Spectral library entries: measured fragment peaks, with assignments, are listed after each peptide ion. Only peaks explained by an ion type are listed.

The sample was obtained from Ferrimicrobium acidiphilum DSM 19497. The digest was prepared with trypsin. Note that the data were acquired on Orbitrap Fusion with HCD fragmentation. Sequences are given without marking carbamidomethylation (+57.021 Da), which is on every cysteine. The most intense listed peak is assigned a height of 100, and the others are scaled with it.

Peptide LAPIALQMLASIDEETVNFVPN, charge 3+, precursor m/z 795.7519
213.0869|7 y2-NH3
230.1136|100 y2
282.1809|5 b3
329.1835|4 y3
361.1858|4 internal-VNF
374.1189|4 internal-DEE
395.2646|5 b4
466.3015|8 b5
475.1724|4 internal-DEET
523.3246|5 internal-PIALQ
579.3898|11 b6
654.3672|8 internal-PIALQM
707.4509|7 b7
838.4884|18 b8
951.5759|15 b9
1022.6125|13 b10
1091.6354|7 b11-H2O
1092.6072|4 b11-NH3
1109.6588|4 b11
1204.7090|6 b12-H2O
Probability correct: 99%

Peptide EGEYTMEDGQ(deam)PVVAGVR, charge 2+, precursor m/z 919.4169
298.1054|8 b3-H2O
316.1144|24 b3
331.2084|17 y3
402.2482|20 y4
451.1837|7 internal-GEYT
461.1708|7 b4-H2O
501.3168|13 y5
562.2172|17 b5-H2O
580.2243|6 b5
693.2627|11 b6-H2O
697.4387|100 y7
822.3056|7 b7-H2O
826.4772|10 y8
883.5057|53 y9
998.5310|61 y10
1127.5758|77 y11
1141.4137|9 b10
1258.6121|71 y12
1359.6619|67 y13
1522.7365|11 y14
Probability correct: 99%

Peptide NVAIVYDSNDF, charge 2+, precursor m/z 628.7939
120.0805|32 imm F
166.0865|35 y1
186.1237|48 a2
214.1188|66 b2
281.1130|24 y2
285.1566|100 b3
378.1693|15 internal-VYD
398.2408|64 b4
432.1369|18 internal-DSND
497.3100|26 b5
580.1873|17 y5-NH3
743.2604|19 y6-NH3
760.2875|16 y6
Probability correct: 99%